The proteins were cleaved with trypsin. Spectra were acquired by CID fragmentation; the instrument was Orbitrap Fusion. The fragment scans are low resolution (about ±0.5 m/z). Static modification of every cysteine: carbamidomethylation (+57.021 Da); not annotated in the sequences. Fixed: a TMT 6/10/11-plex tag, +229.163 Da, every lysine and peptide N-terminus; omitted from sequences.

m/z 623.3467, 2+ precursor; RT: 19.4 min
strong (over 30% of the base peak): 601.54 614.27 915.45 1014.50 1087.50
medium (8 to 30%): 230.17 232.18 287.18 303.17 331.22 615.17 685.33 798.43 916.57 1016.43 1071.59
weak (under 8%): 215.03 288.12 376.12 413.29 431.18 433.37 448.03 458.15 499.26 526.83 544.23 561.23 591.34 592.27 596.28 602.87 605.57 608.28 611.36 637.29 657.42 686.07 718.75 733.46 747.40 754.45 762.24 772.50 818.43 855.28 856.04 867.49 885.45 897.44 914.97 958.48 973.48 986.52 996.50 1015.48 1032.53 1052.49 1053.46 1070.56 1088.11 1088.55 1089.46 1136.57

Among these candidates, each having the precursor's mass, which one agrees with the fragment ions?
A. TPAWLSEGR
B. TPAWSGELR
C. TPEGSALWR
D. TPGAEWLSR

Answer: A

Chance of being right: 99%
Labelled peaks: y2 = 232.18, a1 = 303.17, b1 = 331.22, y4-NH3 = 431.18, b3 = 499.26, y5-NH3 = 544.23, y5 = 561.23, p-H2O++ = 614.27, b4 = 685.33, y6 = 747.40, b5 = 798.43, y7 = 818.43, b6-H2O = 867.49, b6 = 885.45, y8-H2O = 897.44, y8 = 915.45, y8 iso1 = 916.57, a7 = 986.52, b7-H2O = 996.50, b7 = 1014.50, b7 iso1 = 1015.48, b8 = 1071.59